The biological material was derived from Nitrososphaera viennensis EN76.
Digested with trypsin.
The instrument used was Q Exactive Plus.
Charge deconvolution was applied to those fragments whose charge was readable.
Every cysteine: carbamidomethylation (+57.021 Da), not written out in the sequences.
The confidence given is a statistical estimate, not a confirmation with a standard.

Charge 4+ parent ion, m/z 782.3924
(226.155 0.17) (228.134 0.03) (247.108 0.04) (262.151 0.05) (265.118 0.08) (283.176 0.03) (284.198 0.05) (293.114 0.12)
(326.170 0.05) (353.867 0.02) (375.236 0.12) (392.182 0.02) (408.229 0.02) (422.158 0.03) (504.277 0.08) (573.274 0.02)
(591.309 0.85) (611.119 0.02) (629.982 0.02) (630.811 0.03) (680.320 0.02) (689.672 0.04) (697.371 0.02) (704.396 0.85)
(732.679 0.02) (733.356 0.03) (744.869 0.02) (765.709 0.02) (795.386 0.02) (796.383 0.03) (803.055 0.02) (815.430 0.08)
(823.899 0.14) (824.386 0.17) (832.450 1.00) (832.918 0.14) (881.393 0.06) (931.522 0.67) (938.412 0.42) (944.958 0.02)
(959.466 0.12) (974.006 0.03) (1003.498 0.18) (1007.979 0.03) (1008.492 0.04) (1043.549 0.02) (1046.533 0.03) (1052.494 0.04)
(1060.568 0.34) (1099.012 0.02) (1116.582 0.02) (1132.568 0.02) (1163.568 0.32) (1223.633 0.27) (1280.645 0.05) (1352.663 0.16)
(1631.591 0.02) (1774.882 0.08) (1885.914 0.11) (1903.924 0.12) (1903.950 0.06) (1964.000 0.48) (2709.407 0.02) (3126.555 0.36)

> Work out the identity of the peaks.
y2 262.15 | y3 375.24 | y4 504.28 | y5 591.31 | y6 704.40 | y7 832.45 | y8 931.52 | y9 1060.57 | y10 1223.63 | y11 1352.66 | y17 1964.00 | y18++ 1046.53 | b9 881.39 | b10 938.41 | b12 1163.57 | b13++ 630.81 | b15++ 744.87 | b16++ 795.39 | b17++ 823.90 | b18 1774.88 | b19 1903.92 | b20+++ 689.67 | b21+++ 732.68 | b22+++ 765.71 | y7-NH3 815.43 | y9-NH3 1043.55 | y17-NH3++ 974.01 | b12-H2O++ 573.27 | b19-H2O 1885.91 | precursor 3126.56 | int PK 226.16 | int VQ 228.13 | int EY-CO 265.12 | int GPK 283.18 | int EY 293.11 | int PVE 326.17 | int YEV 392.18 | int EYE 422.16

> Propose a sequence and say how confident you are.
  GFGSDRGFGGPKPVETGKEYEVQISEISR [99%]